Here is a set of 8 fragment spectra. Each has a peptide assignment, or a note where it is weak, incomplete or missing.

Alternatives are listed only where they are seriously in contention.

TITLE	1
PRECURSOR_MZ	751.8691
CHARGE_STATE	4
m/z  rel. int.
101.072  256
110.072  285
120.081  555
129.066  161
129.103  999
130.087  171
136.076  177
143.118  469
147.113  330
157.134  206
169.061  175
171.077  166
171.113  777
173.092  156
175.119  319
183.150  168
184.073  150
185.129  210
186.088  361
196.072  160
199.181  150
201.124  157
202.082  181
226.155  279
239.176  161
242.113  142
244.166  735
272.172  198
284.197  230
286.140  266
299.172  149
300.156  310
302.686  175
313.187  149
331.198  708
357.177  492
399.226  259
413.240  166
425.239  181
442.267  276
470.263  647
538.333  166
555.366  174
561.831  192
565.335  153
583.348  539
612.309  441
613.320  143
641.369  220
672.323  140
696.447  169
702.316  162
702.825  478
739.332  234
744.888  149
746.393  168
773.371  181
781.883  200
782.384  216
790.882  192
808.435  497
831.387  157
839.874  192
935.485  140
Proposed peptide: LGLDAILGQSSTAVSNTDGKTS[Phospho]PVGSHSPK (weak, 60%); or LGLDAILGQSSTAVSNT[Phospho]DGKTSPVGSHSPK (very weak, 15%); or LGLDAILGQSSTAVSNTDGKT[Phospho]SPVGSHSPK (very weak, 10%); or LGLDAILGQSSTAVS[Phospho]NTDGKTSPVGSHSPK (very weak, 5%)
Positional isomers that this scan does not fully resolve.
Neutral mass: 3003.447 Da
Fragment matches, assuming the first: 101.072 -> Q immonium, 110.072 -> H immonium, 129.103 -> y1-H2O+, 130.087 -> y1-NH3+, 143.118 -> a2+, 147.113 -> y1+, 171.113 -> b2+, 226.155 -> y2-H2O+, 244.166 -> y2+, 284.197 -> b3+, 286.140 -> int GLD, 299.172 -> int LGQ, 300.156 -> int LDA, 313.187 -> y3-H2O+, 331.198 -> y3+, 357.177 -> int GLDA, 399.226 -> b4+, 413.240 -> int LDAI, 442.267 -> a5+, 470.263 -> b5+, 565.335 -> b6-H2O+, 583.348 -> b6+, 612.309 -> y6+, 739.332 -> y14++, 790.882 -> y16-H3PO4++, 808.435 -> y8+, 839.874 -> y16++

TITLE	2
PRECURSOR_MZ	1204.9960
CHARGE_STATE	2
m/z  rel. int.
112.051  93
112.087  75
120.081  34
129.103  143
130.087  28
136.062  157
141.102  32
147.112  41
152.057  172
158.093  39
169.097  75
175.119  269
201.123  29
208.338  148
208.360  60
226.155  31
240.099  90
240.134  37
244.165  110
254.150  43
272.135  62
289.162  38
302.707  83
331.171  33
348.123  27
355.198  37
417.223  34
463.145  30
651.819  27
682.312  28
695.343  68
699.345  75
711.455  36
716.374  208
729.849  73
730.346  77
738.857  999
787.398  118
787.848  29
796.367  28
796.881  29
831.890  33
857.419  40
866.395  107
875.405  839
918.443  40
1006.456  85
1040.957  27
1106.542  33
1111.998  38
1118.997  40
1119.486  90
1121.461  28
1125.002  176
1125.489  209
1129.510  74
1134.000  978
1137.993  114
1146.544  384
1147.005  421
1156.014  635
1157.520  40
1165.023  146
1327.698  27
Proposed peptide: [Acetyl]-S[Phospho]TSFDSADSSRPMMAPTTQNR (weak, 50%); or [Acetyl]-STS[Phospho]FDSADSSRPMMAPTTQNR (weak, 40%); or [Acetyl]-ST[Phospho]SFDSADSSRPMMAPTTQNR (very weak, 5%)
Positional isomers that this scan does not fully resolve.
Neutral mass: 2407.977 Da
Fragment matches, assuming the first: 112.087 -> R-NH3 immonium, 120.081 -> F immonium, 141.102 -> int AP-CO, 158.093 -> y1-NH3+, 169.097 -> int AP, 175.119 -> y1+, 272.135 -> y2-NH3+, 289.162 -> y2+, 331.171 -> int SSR, 417.223 -> y3+, 651.819 -> y11++, 695.343 -> y12++, 699.345 -> y6-NH3+, 716.374 -> y6+, 729.849 -> y13-H2O++, 730.346 -> y13-NH3++, 738.857 -> y13++, 787.398 -> y7+, 787.848 -> y14-NH3++, 796.367 -> y14++, 831.890 -> y15++, 866.395 -> y16-H2O++, 875.405 -> y16++, 918.443 -> y8+, 1006.456 -> y18++, 1040.957 -> y19-H2O++, 1129.510 -> y10-NH3+, 1146.544 -> y10+, 1156.014 -> parent-H3PO4++

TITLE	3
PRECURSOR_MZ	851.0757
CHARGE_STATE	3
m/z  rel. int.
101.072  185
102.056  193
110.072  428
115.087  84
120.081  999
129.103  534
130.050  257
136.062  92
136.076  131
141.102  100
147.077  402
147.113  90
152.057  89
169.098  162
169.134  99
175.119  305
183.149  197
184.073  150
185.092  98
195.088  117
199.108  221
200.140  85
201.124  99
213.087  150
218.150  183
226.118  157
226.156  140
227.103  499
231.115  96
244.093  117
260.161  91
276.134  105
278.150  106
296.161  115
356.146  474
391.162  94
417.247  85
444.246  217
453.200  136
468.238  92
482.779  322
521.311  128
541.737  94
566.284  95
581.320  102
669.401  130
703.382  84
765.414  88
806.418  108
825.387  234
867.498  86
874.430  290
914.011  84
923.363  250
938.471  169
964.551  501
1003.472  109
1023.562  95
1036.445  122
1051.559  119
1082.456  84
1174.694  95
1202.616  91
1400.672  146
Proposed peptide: RES[Phospho]LLGNGTNNIAKEPSSADLER (moderate, 75%); or RESLLGNGT[Phospho]NNIAKEPSSADLER (very weak, 15%)
Positional isomers that this scan does not fully resolve.
Neutral mass: 2550.205 Da
Fragment matches, assuming the first: 102.056 -> E immonium, 175.119 -> y1+, 417.247 -> y3+, 566.284 -> y10++, 874.430 -> y8+, 1003.472 -> y9+, 1202.616 -> y11+

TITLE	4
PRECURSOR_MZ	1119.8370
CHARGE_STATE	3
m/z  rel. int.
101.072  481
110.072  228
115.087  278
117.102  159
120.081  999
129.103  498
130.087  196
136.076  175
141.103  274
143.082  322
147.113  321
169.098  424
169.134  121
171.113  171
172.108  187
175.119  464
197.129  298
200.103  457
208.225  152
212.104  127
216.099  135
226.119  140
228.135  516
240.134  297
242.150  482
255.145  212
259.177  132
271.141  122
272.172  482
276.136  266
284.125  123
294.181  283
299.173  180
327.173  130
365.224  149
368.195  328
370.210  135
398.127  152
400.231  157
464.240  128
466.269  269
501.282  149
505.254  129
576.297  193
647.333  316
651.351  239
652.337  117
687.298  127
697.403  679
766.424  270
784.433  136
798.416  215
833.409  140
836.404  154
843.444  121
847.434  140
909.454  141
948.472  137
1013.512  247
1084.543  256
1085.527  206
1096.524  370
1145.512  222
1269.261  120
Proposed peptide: APS[Phospho]GNMFGQYGNFINDPAAQLASQFGQTAFK (moderate, 65%); or APSGNMFGQY[Phospho]GNFINDPAAQLASQFGQTAFK (very weak, 25%)
Positional isomers that this scan does not fully resolve.
Neutral mass: 3356.489 Da
Fragment matches, assuming the first: 101.072 -> Q immonium, 120.081 -> F immonium, 129.103 -> y1-H2O+, 130.087 -> y1-NH3+, 136.076 -> Y immonium, 141.103 -> a2+, 147.113 -> y1+, 169.098 -> b2+, 240.134 -> int PAA, 271.141 -> int AAQ, 284.125 -> int DPA, 294.181 -> y2+, 365.224 -> y3+, 368.195 -> int PAAQ, 466.269 -> y4+, 651.351 -> y6+, 687.298 -> b7-H3PO4+, 798.416 -> y7+, 909.454 -> y8-NH3+, 1013.512 -> y9+, 1084.543 -> y10+

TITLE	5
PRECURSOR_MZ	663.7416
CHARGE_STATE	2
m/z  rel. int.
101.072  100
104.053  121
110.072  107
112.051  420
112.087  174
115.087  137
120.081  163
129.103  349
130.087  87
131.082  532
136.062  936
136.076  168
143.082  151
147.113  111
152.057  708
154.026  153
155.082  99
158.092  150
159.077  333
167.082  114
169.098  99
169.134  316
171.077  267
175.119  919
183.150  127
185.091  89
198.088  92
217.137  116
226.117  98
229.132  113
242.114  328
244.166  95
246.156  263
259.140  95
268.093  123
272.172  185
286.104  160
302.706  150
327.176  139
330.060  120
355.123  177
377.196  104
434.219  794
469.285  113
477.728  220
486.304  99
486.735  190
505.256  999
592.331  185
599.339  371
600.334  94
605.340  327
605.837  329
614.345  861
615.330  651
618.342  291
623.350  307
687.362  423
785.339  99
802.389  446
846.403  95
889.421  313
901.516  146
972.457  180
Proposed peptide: SAT[Phospho]SDS[Phospho]LAGMAR (strong, 85%); or S[Phospho]ATSDS[Phospho]LAGMAR (very weak, 15%)
Positional isomers that this scan does not fully resolve.
Backbone bonds with an ion: 8 of 11; Neutral mass: 1325.469 Da
Fragment matches, assuming the first: 104.053 -> M immonium, 112.087 -> R-NH3 immonium, 131.082 -> a2+, 158.092 -> y1-NH3+, 159.077 -> b2+, 175.119 -> y1+, 229.132 -> y2-NH3+, 242.114 -> b3-H3PO4+, 246.156 -> y2+, 377.196 -> y3+, 434.219 -> y4+, 505.256 -> y5+, 618.342 -> y6+, 687.362 -> y7-H3PO4+, 785.339 -> y7+, 802.389 -> y8-H3PO4+, 889.421 -> y9-H3PO4+

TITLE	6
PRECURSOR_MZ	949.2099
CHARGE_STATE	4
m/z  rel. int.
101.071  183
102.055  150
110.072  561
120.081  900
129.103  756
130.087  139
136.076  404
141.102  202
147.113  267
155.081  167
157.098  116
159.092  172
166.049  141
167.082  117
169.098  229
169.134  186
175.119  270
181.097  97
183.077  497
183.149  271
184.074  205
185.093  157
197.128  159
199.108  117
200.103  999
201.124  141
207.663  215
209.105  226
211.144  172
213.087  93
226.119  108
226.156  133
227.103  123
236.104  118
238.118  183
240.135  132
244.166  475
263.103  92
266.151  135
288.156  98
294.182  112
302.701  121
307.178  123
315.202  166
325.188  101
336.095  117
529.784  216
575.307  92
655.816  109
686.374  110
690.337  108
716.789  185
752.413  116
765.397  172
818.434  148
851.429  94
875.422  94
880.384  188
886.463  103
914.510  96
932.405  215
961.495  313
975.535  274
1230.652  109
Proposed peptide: AQFDSS[Phospho]PVPESYHQQQLALTDHQQLLTHAQAPK (weak, 55%); or AQFDS[Phospho]SPVPESYHQQQLALTDHQQLLTHAQAPK (very weak, 15%); or AQFDSSPVPESY[Phospho]HQQQLALTDHQQLLTHAQAPK (very weak, 10%); or AQFDSSPVPES[Phospho]YHQQQLALTDHQQLLTHAQAPK (very weak, 5%)
Positional isomers that this scan does not fully resolve.
Neutral mass: 3792.810 Da
Fragment matches, assuming the first: 101.071 -> Q immonium, 102.055 -> E immonium, 110.072 -> H immonium, 120.081 -> F immonium, 129.103 -> y1-H2O+, 130.087 -> y1-NH3+, 136.076 -> Y immonium, 147.113 -> y1+, 183.077 -> b2-NH3+, 200.103 -> b2+, 226.156 -> y2-H2O+, 244.166 -> y2+, 294.182 -> int PVP, 315.202 -> y3+, 686.374 -> y12++, 752.413 -> y7+, 886.463 -> y16++, 961.495 -> y25+++

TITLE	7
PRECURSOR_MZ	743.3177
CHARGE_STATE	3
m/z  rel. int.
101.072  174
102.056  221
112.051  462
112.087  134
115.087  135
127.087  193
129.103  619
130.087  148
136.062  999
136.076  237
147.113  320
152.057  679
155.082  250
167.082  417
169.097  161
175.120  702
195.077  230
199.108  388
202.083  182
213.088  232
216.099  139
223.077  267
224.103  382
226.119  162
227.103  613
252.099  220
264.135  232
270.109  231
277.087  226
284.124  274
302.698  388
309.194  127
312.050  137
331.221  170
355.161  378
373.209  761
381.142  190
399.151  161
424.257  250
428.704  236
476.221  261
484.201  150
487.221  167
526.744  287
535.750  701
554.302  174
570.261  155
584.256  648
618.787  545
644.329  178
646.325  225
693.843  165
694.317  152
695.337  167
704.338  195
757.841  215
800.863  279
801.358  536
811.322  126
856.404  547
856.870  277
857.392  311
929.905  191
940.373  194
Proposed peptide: KATS[Phospho]EDVEM[Oxidation]VDAPDAAEPEK (weak, 55%); or KAT[Phospho]SEDVEM[Oxidation]VDAPDAAEPEK (very weak, 35%)
Positional isomers that this scan does not fully resolve.
Neutral mass: 2226.931 Da
Fragment matches, assuming the first: 102.056 -> E immonium, 129.103 -> y1-H2O+, 130.087 -> y1-NH3+, 147.113 -> y1+, 373.209 -> y3+, 428.704 -> y8++, 644.329 -> y6+, 811.322 -> b7+, 856.404 -> y8+, 940.373 -> b8+

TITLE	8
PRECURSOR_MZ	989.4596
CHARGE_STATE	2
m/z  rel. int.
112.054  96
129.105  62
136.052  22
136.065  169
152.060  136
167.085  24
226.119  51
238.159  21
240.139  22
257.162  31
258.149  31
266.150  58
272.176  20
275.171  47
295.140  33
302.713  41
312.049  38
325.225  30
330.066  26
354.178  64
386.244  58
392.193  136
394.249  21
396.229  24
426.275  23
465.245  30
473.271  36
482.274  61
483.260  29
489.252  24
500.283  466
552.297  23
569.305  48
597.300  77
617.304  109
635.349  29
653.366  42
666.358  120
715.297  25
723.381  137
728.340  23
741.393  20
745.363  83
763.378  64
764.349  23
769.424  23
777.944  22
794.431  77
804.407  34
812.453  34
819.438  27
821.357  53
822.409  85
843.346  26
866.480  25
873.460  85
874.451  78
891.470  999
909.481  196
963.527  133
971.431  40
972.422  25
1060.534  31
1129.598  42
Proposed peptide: S[Phospho]ASPVKTPS[Phospho]PPPAQSPAAK (moderate, 75%); or SAS[Phospho]PVKTPS[Phospho]PPPAQSPAAK (very weak, 5%)
Positional isomers that this scan does not fully resolve.
Neutral mass: 1976.905 Da
Fragment matches, assuming the first: 386.244 -> y4+, 473.271 -> y5+, 482.274 -> y10++, 653.366 -> b7-H3PO4+, 769.424 -> y8+, 777.944 -> y16-H3PO4++, 866.480 -> y9+, 963.527 -> y10+, 1129.598 -> y12-H3PO4+

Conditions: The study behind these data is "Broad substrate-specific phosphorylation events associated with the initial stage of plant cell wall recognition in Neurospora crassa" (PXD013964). The biological material was derived from Neurospora crassa. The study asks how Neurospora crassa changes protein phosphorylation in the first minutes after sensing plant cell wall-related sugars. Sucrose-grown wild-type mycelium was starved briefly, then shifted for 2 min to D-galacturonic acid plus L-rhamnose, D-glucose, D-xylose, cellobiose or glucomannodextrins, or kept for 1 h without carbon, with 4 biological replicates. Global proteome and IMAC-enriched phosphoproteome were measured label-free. Proteins were subjected to digestion with trypsin. Spectrometer: Q Exactive.